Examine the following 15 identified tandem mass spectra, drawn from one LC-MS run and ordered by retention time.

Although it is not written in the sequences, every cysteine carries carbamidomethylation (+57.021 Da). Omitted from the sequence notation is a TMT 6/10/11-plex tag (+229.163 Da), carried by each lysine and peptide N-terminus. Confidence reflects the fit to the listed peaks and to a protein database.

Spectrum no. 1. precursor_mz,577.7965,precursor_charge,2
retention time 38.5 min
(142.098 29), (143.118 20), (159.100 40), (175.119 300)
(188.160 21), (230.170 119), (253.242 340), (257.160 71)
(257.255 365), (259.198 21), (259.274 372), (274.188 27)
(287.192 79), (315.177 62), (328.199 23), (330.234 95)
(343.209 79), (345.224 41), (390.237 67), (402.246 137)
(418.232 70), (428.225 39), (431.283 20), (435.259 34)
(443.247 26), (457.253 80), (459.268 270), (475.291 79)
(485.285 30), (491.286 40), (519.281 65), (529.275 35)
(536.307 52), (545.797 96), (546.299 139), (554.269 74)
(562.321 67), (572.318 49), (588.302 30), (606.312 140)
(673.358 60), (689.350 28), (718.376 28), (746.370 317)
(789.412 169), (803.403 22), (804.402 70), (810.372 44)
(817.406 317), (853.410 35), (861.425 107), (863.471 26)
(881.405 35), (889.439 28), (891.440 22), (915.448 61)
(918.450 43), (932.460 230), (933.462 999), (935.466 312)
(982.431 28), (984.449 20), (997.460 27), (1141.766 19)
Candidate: GMTSM[Oxidation]GAVR (almost certain, 99%)
Calculated mass: 1153.5787 Da
Labelled peaks: y1 175.119 | intact tag 230.170 | y2-NH3 257.160 | a1 259.198 | y2 274.188 | b1 287.192 | y3-NH3 328.199 | y3 345.224 | a2 390.237 | y4 402.246 | b2 418.232 | y5-CH4SO 485.285 | a3 491.286 | b3 519.281 | prec-CH4SO^2+ 545.797 | y6-CH4SO 572.318 | b4-H2O 588.302 | b4 606.312 | y7-CH4SO 673.358 | b5-CH4SO 689.350 | b6-CH4SO 746.370 | y8-CH4SO 804.402 | b6 810.372 | b7-CH4SO 817.406 | a7 853.410 | b7 881.405

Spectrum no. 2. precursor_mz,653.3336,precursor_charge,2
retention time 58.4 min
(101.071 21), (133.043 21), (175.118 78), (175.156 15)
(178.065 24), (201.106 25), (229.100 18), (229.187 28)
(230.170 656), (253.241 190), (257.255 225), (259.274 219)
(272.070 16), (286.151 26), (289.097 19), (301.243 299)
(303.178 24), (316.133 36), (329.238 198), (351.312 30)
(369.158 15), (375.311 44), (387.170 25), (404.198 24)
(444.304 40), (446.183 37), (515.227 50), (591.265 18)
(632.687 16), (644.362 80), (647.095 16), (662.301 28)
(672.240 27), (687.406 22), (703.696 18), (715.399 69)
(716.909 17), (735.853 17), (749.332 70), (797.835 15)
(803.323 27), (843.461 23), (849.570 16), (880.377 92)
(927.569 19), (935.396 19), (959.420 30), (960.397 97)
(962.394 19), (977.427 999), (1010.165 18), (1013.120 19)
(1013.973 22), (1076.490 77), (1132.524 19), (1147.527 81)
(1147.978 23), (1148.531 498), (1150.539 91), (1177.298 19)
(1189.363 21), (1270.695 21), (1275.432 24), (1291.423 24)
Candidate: VPMSAQCQR (almost certain, 99%)
Calculated mass: 1304.6532 Da
Protein match: Golgi apparatus protein 1 (MGAL_10B091160, A0A8B6HJY5)
Protein positions: 476-484
Organism: Mytilus galloprovincialis
Labelled peaks: imm. Q 101.071 | imm. C(cam) 133.043 | y1 175.118 | internal-PM-CO 201.106 | internal-PM 229.100 | intact tag 230.170 | y2-NH3 286.151 | internal-QC 289.097 | a1 301.243 | y2 303.178 | internal-PMS 316.133 | b1 329.238 | internal-PMSA 387.170 | y3-NH3 446.183 | internal-PMSAQ 515.227 | y4 591.265 | b4 644.362 | y5 662.301 | a5 687.406 | b5 715.399 | y6 749.332 | b6 843.461 | y7 880.377 | y8-H2O 959.420 | y8-NH3 960.397 | y8 977.427

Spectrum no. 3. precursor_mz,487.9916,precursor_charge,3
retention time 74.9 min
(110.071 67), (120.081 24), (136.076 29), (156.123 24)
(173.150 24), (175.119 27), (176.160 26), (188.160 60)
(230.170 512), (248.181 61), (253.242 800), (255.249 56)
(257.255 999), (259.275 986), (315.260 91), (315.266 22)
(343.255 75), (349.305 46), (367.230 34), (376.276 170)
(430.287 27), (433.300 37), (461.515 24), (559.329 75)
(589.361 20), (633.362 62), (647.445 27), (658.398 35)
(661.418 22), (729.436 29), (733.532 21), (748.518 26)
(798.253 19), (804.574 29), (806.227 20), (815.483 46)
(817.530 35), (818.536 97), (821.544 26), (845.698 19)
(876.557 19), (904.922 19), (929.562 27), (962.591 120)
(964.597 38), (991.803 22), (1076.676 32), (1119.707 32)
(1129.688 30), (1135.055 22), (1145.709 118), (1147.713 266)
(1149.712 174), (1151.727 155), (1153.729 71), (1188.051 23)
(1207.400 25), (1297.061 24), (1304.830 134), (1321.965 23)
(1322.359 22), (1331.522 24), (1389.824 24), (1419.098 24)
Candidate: ISEVAKK (highly likely, 90%)
Calculated mass: 1460.9535 Da
Labelled peaks: intact tag 230.170 | a1 315.260 | b1 343.255 | y1 376.276 | b2 430.287 | b3 559.329 | b4 658.398 | b5 729.436 | y2 733.532 | y3 804.574 | y6 1119.707

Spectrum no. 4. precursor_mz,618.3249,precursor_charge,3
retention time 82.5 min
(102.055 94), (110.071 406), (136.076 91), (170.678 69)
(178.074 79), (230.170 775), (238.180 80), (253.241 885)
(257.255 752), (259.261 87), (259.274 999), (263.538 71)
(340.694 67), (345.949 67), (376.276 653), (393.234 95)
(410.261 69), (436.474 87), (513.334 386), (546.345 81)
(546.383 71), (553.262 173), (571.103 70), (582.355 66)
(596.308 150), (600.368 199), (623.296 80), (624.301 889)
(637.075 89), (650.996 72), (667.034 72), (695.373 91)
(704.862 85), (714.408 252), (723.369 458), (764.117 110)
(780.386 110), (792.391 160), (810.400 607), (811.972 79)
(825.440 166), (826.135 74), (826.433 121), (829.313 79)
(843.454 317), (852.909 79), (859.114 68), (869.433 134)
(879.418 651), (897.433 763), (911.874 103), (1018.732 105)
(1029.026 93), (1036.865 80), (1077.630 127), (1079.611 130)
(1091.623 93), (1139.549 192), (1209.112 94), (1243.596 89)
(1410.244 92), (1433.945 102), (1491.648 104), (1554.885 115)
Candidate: YCAVSSIENSHK (almost certain, 99%)
Calculated mass: 1851.9555 Da
Protein match: WD repeat-containing protein 63 (MGAL_10B057139, A0A8B6FPZ4)
Protein positions: 541-552
Organism: Mytilus galloprovincialis
Labelled peaks: imm. E 102.055 | imm. H 110.071 | imm. Y 136.076 | intact tag 230.170 | y1 376.276 | b1 393.234 | y2 513.334 | b2 553.262 | y3-H2O 582.355 | a3 596.308 | y3 600.368 | b3 624.301 | a4 695.373 | y4 714.408 | b4 723.369 | b5-H2O 792.391 | b5 810.400 | y5-H2O 825.440 | y5-NH3 826.433 | y5 843.454 | a6 869.433 | b6-H2O 879.418 | b6 897.433 | b8 1139.549

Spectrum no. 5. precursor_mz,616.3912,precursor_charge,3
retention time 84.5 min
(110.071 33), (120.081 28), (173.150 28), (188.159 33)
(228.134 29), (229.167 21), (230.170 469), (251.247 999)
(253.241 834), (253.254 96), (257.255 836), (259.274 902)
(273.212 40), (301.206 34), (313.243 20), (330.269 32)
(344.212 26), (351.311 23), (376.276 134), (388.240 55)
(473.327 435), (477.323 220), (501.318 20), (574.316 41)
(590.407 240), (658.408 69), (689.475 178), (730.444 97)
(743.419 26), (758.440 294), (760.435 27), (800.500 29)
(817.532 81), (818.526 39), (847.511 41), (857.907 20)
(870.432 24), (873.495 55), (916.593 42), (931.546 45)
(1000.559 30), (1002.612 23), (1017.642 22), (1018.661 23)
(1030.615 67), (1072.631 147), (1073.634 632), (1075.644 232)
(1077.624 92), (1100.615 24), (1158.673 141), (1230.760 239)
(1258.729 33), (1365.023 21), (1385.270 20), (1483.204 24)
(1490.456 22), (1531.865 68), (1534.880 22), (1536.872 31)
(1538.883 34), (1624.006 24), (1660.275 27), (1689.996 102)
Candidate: NKETVQVITK (highly likely, 90%)
Calculated mass: 1846.1496 Da
Protein match: Cilia- and flagella-associated protein 45 (MGAL_10B036346, A0A8B6EZW6)
Protein positions: 85-94
Organism: Mytilus galloprovincialis
Labelled peaks: intact tag 230.170 | b1 344.212 | y1 376.276 | y2 477.323 | y3 590.407 | y4 689.475 | y5-NH3 800.500 | y5 817.532 | y6 916.593 | b4 931.546 | y7 1017.642 | b5 1030.615 | b6 1158.673

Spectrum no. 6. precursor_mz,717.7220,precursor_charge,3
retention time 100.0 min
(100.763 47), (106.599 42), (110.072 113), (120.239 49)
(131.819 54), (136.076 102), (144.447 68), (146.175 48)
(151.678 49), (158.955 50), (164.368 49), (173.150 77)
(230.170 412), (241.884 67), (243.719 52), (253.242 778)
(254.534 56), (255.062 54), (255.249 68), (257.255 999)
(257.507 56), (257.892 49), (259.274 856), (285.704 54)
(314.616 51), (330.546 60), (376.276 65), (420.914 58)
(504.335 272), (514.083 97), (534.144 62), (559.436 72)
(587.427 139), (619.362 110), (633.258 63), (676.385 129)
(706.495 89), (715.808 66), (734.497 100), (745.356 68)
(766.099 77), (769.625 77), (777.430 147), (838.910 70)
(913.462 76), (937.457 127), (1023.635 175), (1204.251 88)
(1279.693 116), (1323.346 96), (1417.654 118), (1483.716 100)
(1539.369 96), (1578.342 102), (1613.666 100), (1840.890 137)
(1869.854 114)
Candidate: KFPGYYCTGDGAK (almost certain, 99%)
Calculated mass: 2150.1439 Da
Protein match: acetate--CoA ligase (MGAL_10B092224A, A0A8B6DFH9)
Protein positions: 118-130
Organism: Mytilus galloprovincialis
Labelled peaks: imm. Y 136.076 | intact tag 230.170 | y1 376.276 | y3 504.335 | a1 559.436 | b1 587.427 | y4 619.362 | y5 676.385 | a2 706.495 | b2 734.497 | y6 777.430 | y7 937.457 | y11 1417.654

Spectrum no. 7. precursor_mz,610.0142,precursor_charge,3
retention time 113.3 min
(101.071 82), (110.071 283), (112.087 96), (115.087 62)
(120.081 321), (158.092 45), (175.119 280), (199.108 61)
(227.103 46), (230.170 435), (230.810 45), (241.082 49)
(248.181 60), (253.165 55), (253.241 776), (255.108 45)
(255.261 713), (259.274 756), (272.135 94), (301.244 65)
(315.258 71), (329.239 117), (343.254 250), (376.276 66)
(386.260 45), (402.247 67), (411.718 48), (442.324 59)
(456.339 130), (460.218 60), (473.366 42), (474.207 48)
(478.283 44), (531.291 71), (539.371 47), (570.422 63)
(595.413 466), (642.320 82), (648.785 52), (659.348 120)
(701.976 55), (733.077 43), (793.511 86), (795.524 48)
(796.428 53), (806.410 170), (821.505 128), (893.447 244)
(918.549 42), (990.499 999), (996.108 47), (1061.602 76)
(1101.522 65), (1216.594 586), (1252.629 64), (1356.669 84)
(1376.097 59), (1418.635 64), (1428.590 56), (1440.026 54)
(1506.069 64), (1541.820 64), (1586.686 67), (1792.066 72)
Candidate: LLRPEPSFQELNR (almost certain, 99%)
Calculated mass: 1827.0206 Da
Protein match: non-specific serine/threonine protein kinase (MGAL_10B024898, A0A8B6HK51)
Protein positions: 114-126
Organism: Mytilus galloprovincialis
Labelled peaks: imm. Q 101.071 | imm. R-NH3 112.087 | imm. F 120.081 | y1-NH3 158.092 | y1 175.119 | internal-PE-CO 199.108 | internal-PE 227.103 | intact tag 230.170 | y2-NH3 272.135 | a1 315.258 | b1 343.254 | y3 402.247 | b2 456.339 | internal-PSFQ 460.218 | y4 531.291 | b3-NH3 595.413 | y5-NH3 642.320 | y5 659.348 | y6 806.410 | b5-NH3 821.505 | y7 893.447 | y8 990.499 | y9-H2O 1101.522 | y10 1216.594

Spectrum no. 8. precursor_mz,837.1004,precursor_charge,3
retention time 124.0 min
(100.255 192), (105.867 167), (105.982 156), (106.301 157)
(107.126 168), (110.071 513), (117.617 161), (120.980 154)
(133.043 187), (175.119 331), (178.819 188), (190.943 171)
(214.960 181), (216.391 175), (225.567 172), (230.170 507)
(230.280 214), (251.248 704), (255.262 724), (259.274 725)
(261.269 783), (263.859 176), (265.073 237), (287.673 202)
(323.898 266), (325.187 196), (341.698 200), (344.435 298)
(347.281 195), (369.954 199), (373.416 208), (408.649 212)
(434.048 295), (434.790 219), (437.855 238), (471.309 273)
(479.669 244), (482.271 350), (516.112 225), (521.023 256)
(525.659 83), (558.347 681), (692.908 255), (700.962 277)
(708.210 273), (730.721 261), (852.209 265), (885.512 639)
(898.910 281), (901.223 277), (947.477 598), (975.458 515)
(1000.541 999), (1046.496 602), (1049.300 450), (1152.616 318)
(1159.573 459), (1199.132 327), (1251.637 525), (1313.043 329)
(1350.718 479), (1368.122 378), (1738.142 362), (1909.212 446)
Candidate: LQSPCCAIVNHDATTLPNIR (highly likely, 90%)
Calculated mass: 2508.2780 Da
Protein match: tRNA (Cytosine34-C5)-methyltransferase (MGAL_10B030789, A0A8B6GT13)
Protein positions: 34-53
Organism: Mytilus galloprovincialis
Labelled peaks: imm. H 110.071 | imm. C(cam) 133.043 | y1 175.119 | intact tag 230.170 | internal-LPN 325.187 | b2 471.309 | y4-NH3 482.271 | b3 558.347 | y8 885.512 | b6 975.458 | y9 1000.541 | b7 1046.496 | b8 1159.573 | y11 1251.637 | y12 1350.718

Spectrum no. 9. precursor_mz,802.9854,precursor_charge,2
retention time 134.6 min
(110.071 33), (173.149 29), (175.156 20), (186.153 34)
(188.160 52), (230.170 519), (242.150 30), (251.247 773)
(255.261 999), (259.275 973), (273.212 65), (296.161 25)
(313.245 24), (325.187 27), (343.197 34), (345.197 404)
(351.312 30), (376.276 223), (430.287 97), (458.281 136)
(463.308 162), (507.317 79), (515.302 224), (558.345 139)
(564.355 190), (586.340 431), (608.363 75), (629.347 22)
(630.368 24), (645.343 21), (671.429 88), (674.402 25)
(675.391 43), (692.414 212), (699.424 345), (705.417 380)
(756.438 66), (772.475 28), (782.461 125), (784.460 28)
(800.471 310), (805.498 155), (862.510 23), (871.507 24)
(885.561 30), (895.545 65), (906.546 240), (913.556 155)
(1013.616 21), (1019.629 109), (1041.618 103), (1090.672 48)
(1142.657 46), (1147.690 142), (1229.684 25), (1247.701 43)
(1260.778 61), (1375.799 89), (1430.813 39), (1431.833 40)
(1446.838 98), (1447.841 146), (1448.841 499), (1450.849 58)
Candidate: DLGALTLQTSK (almost certain, 99%)
Calculated mass: 1603.9551 Da
Protein match: Profilin (MGAL_10B041021, A0A8B6FT25)
Protein positions: 96-106
Organism: Mytilus galloprovincialis
Labelled peaks: intact tag 230.170 | internal-LQ 242.150 | internal-TLQ-H2O 325.187 | internal-TLQ 343.197 | b1 345.197 | y1 376.276 | a2 430.287 | b2 458.281 | y2 463.308 | b3 515.302 | a4 558.345 | y3 564.355 | b4 586.340 | a5 671.429 | y4-H2O 674.402 | y4-NH3 675.391 | y4 692.414 | b5 699.424 | a6 772.475 | b6-H2O 782.461 | b6 800.471 | y5 805.498 | a7 885.561 | b7-H2O 895.545 | y6 906.546 | b7 913.556 | a8 1013.616 | y7 1019.629 | b8 1041.618 | y8 1090.672 | b9 1142.657 | y9 1147.690 | b10 1229.684 | y10 1260.778

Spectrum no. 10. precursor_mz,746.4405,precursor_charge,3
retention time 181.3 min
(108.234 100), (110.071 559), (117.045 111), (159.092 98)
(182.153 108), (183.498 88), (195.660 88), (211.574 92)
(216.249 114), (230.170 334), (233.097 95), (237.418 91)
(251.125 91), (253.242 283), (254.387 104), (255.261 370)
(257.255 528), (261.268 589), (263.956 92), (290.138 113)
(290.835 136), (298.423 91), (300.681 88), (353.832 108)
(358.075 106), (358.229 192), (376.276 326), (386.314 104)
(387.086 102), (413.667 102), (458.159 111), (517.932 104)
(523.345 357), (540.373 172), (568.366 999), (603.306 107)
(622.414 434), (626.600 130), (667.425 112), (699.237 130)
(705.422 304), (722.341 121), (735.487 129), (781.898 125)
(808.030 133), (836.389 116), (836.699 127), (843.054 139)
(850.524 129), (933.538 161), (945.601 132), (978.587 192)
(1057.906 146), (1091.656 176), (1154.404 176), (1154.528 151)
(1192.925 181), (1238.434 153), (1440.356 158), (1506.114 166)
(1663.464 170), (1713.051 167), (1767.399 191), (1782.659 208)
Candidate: QPLHVENVLQDIVFK (almost certain, 99%)
Calculated mass: 2236.2985 Da
Protein match: Enoyl reductase (ER) domain-containing protein (MGAL_10B049212, A0A8B6FNZ7)
Protein positions: 277-291
Organism: Mytilus galloprovincialis
Labelled peaks: imm. H 110.071 | intact tag 230.170 | b1 358.229 | y1 376.276 | y2 523.345 | a3 540.373 | b3 568.366 | y3 622.414 | b4 705.422 | y5 850.524 | b6 933.538 | y6 978.587

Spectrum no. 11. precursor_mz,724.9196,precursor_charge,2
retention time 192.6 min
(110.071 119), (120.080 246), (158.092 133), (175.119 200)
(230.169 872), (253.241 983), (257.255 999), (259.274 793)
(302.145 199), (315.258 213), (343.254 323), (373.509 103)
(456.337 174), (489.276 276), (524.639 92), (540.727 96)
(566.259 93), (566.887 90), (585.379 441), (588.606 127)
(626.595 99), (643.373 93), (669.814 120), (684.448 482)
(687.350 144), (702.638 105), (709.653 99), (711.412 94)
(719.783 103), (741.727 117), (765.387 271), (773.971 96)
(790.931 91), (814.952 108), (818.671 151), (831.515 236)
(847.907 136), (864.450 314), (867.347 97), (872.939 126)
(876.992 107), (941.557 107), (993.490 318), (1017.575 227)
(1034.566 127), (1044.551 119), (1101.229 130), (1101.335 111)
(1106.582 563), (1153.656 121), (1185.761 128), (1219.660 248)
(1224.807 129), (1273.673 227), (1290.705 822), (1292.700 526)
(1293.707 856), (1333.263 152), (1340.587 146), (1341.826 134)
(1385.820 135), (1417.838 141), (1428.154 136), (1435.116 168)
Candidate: LLEVFEGISGR (almost certain, 99%)
Calculated mass: 1447.8238 Da
Labelled peaks: imm. F 120.080 | y1-NH3 158.092 | y1 175.119 | intact tag 230.169 | y3-NH3 302.145 | a1 315.258 | b1 343.254 | b2 456.337 | y5 489.276 | b3 585.379 | b4 684.448 | y7 765.387 | b5 831.515 | y8 864.450 | y9 993.490 | b7 1017.575 | y10 1106.582

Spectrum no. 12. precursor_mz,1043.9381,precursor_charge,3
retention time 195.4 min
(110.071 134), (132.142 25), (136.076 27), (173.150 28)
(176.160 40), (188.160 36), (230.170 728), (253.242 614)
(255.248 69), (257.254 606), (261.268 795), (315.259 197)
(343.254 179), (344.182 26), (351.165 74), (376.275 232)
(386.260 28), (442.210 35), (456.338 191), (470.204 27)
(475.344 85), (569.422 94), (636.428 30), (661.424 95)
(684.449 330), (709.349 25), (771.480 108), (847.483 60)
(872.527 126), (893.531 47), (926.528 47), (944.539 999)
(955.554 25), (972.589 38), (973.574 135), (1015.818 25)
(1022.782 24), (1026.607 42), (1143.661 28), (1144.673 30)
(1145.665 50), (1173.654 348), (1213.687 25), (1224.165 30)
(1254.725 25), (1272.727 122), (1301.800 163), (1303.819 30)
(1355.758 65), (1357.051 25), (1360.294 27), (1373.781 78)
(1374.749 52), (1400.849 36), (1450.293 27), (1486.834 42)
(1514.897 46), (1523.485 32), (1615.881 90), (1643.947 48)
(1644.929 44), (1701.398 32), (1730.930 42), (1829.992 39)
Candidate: ILLDSTTAEVTLENVKPGEWVK (almost certain, 99%)
Calculated mass: 3128.7942 Da
Protein match: Aminopeptidase (MGAL_10B019629, A0A8B6D196)
Protein positions: 586-607
Organism: Mytilus galloprovincialis
Labelled peaks: intact tag 230.170 | a1 315.259 | b1 343.254 | internal-TLE 344.182 | y1 376.275 | b2 456.338 | internal-PGEW 470.204 | y2 475.344 | b3 569.422 | y3 661.424 | b4 684.449 | b5 771.480 | y5 847.483 | b6 872.527 | y6-H2O 926.528 | y6 944.539 | b7-H2O 955.554 | b7 973.574 | b8-H2O 1026.607 | a9 1145.665 | b9 1173.654 | b10-H2O 1254.725 | b10 1272.727 | y7 1301.800 | b11-H2O 1355.758 | b11 1373.781 | y8 1400.849 | y9 1514.897 | b13 1615.881 | y10 1643.947

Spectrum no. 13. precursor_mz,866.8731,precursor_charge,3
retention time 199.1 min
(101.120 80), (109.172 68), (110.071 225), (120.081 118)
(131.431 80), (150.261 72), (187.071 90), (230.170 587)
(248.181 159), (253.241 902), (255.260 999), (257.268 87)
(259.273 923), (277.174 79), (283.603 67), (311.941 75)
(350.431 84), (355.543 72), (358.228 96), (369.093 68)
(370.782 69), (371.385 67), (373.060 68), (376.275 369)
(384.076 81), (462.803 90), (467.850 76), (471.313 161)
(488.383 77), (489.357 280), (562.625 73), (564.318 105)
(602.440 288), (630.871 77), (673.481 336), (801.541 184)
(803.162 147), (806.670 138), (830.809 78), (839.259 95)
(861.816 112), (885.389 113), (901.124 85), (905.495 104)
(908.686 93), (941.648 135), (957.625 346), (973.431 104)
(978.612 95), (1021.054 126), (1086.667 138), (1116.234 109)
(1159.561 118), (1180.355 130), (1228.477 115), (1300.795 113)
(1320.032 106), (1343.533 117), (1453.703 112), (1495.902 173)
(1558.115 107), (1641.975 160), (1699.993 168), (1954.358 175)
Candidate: QLIKEVETIEGVQALLK (almost certain, 99%)
Calculated mass: 2597.5976 Da
Protein match: Tektin (MGAL_10B025588, A0A8B6GPN2)
Protein positions: 135-151
Organism: Mytilus galloprovincialis
Labelled peaks: intact tag 230.170 | b1 358.228 | y1 376.275 | b2 471.313 | y2 489.357 | y3 602.440 | y4 673.481 | y5 801.541 | b4 941.648 | y7 957.625 | y8 1086.667 | y10 1300.795 | b9-NH3 1495.902 | b10 1641.975

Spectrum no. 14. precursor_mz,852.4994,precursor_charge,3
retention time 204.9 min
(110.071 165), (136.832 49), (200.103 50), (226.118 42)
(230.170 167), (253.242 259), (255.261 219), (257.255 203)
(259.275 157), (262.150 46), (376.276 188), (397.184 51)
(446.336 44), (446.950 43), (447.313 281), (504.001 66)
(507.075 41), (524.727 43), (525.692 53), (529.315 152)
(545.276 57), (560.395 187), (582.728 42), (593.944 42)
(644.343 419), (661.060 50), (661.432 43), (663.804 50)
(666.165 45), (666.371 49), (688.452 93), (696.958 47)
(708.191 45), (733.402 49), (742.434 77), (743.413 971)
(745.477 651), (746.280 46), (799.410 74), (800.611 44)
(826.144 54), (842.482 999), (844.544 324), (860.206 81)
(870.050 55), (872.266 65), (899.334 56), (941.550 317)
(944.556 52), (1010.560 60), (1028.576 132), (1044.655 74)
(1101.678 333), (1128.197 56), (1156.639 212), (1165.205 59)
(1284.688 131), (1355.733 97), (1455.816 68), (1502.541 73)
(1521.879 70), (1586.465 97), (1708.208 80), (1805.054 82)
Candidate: EGEVVVVSGAAGAVGSLVGQIAK (almost certain, 99%)
Calculated mass: 2554.4736 Da
Protein match: Prostaglandin reductase 1 (MGAL_10B049295, A0A8B6GK88)
Protein positions: 140-162
Organism: Mytilus galloprovincialis
Labelled peaks: internal-GAA 200.103 | intact tag 230.170 | y1 376.276 | y2 447.313 | b3 545.276 | y3 560.395 | b4 644.343 | y4 688.452 | b5 743.413 | y5 745.477 | b6 842.482 | y6 844.544 | b7 941.550 | b8-H2O 1010.560 | b8 1028.576 | y8 1044.655 | y9 1101.678 | b10 1156.639 | b12 1284.688 | b13 1355.733

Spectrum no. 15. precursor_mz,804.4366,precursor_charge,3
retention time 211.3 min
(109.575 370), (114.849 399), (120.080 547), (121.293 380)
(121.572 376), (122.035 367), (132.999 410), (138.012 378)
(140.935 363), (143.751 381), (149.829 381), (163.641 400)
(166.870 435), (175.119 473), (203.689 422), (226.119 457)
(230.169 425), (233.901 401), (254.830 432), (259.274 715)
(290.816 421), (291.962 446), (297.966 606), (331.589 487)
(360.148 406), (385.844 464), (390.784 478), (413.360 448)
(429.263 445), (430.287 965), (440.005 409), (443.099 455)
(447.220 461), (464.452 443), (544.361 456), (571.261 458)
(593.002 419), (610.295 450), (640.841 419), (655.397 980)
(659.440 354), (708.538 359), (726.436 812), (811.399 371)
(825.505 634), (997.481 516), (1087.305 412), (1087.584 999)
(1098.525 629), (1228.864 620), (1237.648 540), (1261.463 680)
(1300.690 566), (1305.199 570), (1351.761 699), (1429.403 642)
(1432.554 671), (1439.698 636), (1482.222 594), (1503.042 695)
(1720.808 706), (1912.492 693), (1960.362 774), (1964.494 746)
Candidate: TVPQAVFDLLTWQELEHR (almost certain, 99%)
Calculated mass: 2410.2848 Da
Protein match: E3 ubiquitin-protein ligase TRIP12 (MGAL_10B059258, A0A8B6BPI5)
Protein positions: 361-378
Organism: Mytilus galloprovincialis
Labelled peaks: imm. F 120.080 | y1 175.119 | intact tag 230.169 | b2 430.287 | b4 655.397 | b5 726.436 | y6 811.399 | b6 825.505 | y7 997.481 | b8 1087.584 | y8 1098.525

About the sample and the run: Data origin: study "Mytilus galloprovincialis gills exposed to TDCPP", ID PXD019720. The sample is from Mytilus galloprovincialis. Recorded for this sample: run type: fraction series; material: gills; mixed conditions: control, solvent control (acetone) and TDCPP 10 µg/L at 7 and 28 days; extract: high pH reversed-phase peptide fraction; fraction: fraction 6. The digest was prepared with trypsin. Tandem mass spectra were obtained on LTQ Orbitrap Elite.